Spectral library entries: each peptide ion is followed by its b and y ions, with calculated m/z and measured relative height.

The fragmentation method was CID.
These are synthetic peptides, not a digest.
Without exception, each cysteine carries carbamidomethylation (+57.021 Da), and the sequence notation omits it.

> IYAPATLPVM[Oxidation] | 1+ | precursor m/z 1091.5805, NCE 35
362.174[24] [y3]
475.258[9] [y4]
516.282[2] [b5]
576.306[7] [y5]
617.329[19] [b6]
730.413[100] [b7]
744.396[70] [y7]
815.433[29] [y8]
827.466[2] [b8]
926.535[14] [b9]

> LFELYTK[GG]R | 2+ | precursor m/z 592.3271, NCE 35
175.119[9] [y1]
261.160[45] [b2]
341.188[6] [y4(2+)]
390.202[58] [b3]
397.730[4] [y5(2+)]
417.257[19] [y2]
462.251[30] [y6(2+)]
503.286[38] [b4]
505.271[8] [b7(2+)]
518.305[66] [y3]
535.785[59] [y7(2+)]
666.350[19] [b5]
681.368[100] [y4]
767.397[7] [b6]
794.452[56] [y5]
923.495[66] [y6]
1009.535[7] [b7]
1070.563[3] [y7]

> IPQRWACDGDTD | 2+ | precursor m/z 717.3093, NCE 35
235.092[2] [y2]
407.141[5] [y4]
495.304[12] [b4]
514.243[15] [b8(2+)]
522.168[7] [y5]
542.753[5] [b9(2+)]
600.267[63] [b10(2+)]
612.241[7] [y10(2+)]
650.791[24] [b11(2+)]
660.767[100] [y11(2+)]
681.383[20] [b5]
682.198[44] [y6]
752.420[32] [b6]
753.236[17] [y7]
912.451[15] [b7]
939.315[10] [y8]
1027.478[24] [b8]
1084.499[5] [b9]
1095.416[5] [y9]
1199.526[17] [b10]
1223.475[5] [y10]
1320.527[2] [y11]

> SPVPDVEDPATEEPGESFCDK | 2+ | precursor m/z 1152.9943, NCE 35
422.170[2] [y3]
496.240[3] [b5]
569.239[3] [y4]
595.309[5] [b6]
656.271[12] [y5]
724.351[7] [b7]
785.313[2] [y6]
839.378[40] [b8]
842.335[4] [y7]
905.378[1] [y16(2+)]
936.431[2] [b9]
939.388[66] [y8]
1007.468[4] [b10]
1011.418[100] [y18(2+)]
1060.952[17] [y19(2+)]
1068.430[18] [y9]
1108.516[4] [b11]
1109.478[4] [y20(2+)]
1197.473[8] [y10]
1237.558[8] [b12]
1298.521[10] [y11]
1366.601[24] [b13]
1369.558[3] [y12]
1466.610[86] [y13]
1581.637[15] [y14]
1649.718[5] [b16]
1710.680[8] [y15]
1736.750[2] [b17]
1809.748[4] [y16]

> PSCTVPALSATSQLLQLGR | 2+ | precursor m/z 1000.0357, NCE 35
345.224[2] [y3]
446.170[2] [b4]
473.283[3] [y4]
545.239[8] [b5]
586.367[3] [y5]
699.451[2] [y6]
727.920[1] [y14(2+)]
826.413[3] [b8]
827.510[2] [y7]
913.445[2] [b9]
914.542[4] [y8]
984.482[1] [b10]
1015.589[4] [y9]
1086.627[5] [y10]
1173.659[17] [y11]
1286.743[5] [y12]
1357.780[2] [y13]
1413.704[1] [b14]
1454.833[100] [y14]
1526.788[2] [b15]
1553.901[3] [y15]
1654.949[3] [y16]
1767.931[2] [b17]

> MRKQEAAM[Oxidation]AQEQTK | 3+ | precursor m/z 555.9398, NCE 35
248.160[10] [y2]
288.149[10] [b2]
337.176[10] [b5(2+)]
372.695[24] [b6(2+)]
376.219[10] [y3]
408.213[43] [b7(2+)]
416.244[10] [b3]
426.200[14] [y7(2+)]
461.719[10] [y8(2+)]
481.731[29] [b8(2+)]
505.262[29] [y4]
517.250[29] [b9(2+)]
544.302[43] [b4]
581.279[14] [b10(2+)]
633.320[38] [y5]
645.800[29] [b11(2+)]
673.345[14] [b5]
689.835[5] [y12(2+)]
704.357[100] [y6]
709.829[14] [b12(2+)]
744.382[24] [b6]
760.353[24] [b13(2+)]
767.886[5] [y13(2+)]
815.419[29] [b7]
851.393[43] [y7]
922.430[19] [y8]
993.467[5] [y9]

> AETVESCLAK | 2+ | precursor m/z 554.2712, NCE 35
201.087[38] [b2]
218.150[8] [y2]
302.135[20] [b3]
331.234[4] [y3]
354.173[1] [y6(2+)]
401.203[13] [b4]
403.707[1] [y7(2+)]
454.231[47] [y8(2+)]
491.265[19] [y4]
518.753[5] [y9(2+)]
530.246[18] [b5]
578.297[46] [y5]
617.278[6] [b6]
707.339[100] [y6]
777.308[1] [b7]
806.408[37] [y7]
890.392[9] [b8]
907.455[96] [y8]
961.430[12] [b9]

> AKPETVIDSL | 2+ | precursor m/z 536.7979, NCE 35
200.139[32] [b2]
219.134[20] [y2]
334.161[22] [y3]
370.221[1] [b7(2+)]
426.235[11] [b4]
427.735[4] [b8(2+)]
447.245[21] [y4]
471.251[27] [b9(2+)]
501.279[1] [y9(2+)]
527.282[69] [b5]
546.313[6] [y5]
626.351[41] [b6]
647.361[11] [y6]
739.435[73] [b7]
854.462[41] [b8]
873.456[100] [y8]
941.494[27] [b9]

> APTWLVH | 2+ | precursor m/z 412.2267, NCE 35
156.077[11] [y1]
169.097[14] [b2]
255.145[4] [y2]
270.145[7] [b3]
277.658[1] [y4(2+)]
328.182[27] [y5(2+)]
368.229[28] [y3]
376.708[100] [y6(2+)]
456.224[2] [b4]
554.309[21] [y4]
569.308[3] [b5]
655.356[42] [y5]
668.377[9] [b6]
752.409[2] [y6]

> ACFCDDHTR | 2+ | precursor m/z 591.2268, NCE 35
175.119[2] [y1]
232.075[25] [b2]
276.167[16] [y2]
379.143[11] [b3]
402.159[4] [y6(2+)]
413.226[26] [y3]
475.693[46] [y7(2+)]
528.253[23] [y4]
539.174[5] [b4]
555.708[25] [y8(2+)]
643.279[25] [y5]
654.201[9] [b5]
769.228[11] [b6]
803.310[54] [y6]
906.287[18] [b7]
950.378[100] [y7]
1007.335[11] [b8]

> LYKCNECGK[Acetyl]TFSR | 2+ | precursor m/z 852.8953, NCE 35
262.151[2] [y2]
405.250[2] [b3]
409.219[6] [y3]
510.267[17] [y4]
565.280[12] [b4]
650.774[3] [y10(2+)]
679.323[3] [b5]
680.373[6] [y5]
714.822[100] [y11(2+)]
737.394[15] [y6]
796.353[22] [y12(2+)]
808.366[12] [b6]
897.425[31] [y7]
968.396[4] [b7]
1025.418[2] [b8]
1026.467[12] [y8]
1140.510[27] [y9]
1195.523[8] [b9]
1296.571[4] [b10]
1300.541[45] [y10]
1428.636[4] [y11]
1443.640[3] [b11]
1530.672[2] [b12]

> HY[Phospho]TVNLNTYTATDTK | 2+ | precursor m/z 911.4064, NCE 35
363.187[24] [y3]
381.096[56] [b2]
450.719[5] [y8(2+)]
461.695[3] [b7(2+)]
464.235[20] [y4]
482.144[19] [b3]
507.741[6] [y9(2+)]
512.218[3] [b8(2+)]
535.272[23] [y5]
564.283[4] [y10(2+)]
581.212[22] [b4]
636.320[49] [y6]
644.274[6] [b10(2+)]
670.838[11] [y12(2+)]
679.792[8] [b11(2+)]
695.255[36] [b5]
721.362[8] [y13(2+)]
730.316[9] [b12(2+)]
799.383[32] [y7]
808.339[45] [b6]
838.354[42] [b14(2+)]
842.877[11] [y14(2+)]
900.431[45] [y8]
922.382[23] [b7]
1014.474[100] [y9]
1023.430[8] [b8]
1127.558[39] [y10]
1186.493[15] [b9]
1241.601[78] [y11]
1287.541[8] [b10]
1340.669[61] [y12]
1358.578[26] [b11]
1441.717[88] [y13]
1459.625[6] [b12]
1574.652[56] [b13]
1675.700[10] [b14]
1684.747[19] [y14]

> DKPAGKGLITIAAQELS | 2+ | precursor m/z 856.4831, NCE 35
348.177[2] [y3]
412.219[3] [b4]
440.766[1] [b9(2+)]
469.241[3] [b5]
476.235[6] [y4]
547.272[7] [y5]
547.832[1] [b11(2+)]
583.351[3] [b12(2+)]
597.336[13] [b6]
618.309[13] [y6]
618.869[7] [b13(2+)]
622.366[2] [y12(2+)]
654.357[3] [b7]
682.898[26] [b14(2+)]
686.396[1] [y14(2+)]
731.393[7] [y7]
734.922[55] [y15(2+)]
747.420[100] [b15(2+)]
767.441[15] [b8]
798.970[58] [y16(2+)]
803.962[94] [b16(2+)]
832.441[15] [y8]
880.525[41] [b9]
945.525[6] [y9]
981.573[16] [b10]
1094.657[60] [b11]
1115.631[3] [y11]
1165.694[28] [b12]
1236.731[25] [b13]
1243.726[2] [y12]
1300.747[6] [y13]
1364.790[14] [b14]
1371.784[2] [y14]
1468.837[13] [y15]
1493.832[2] [b15]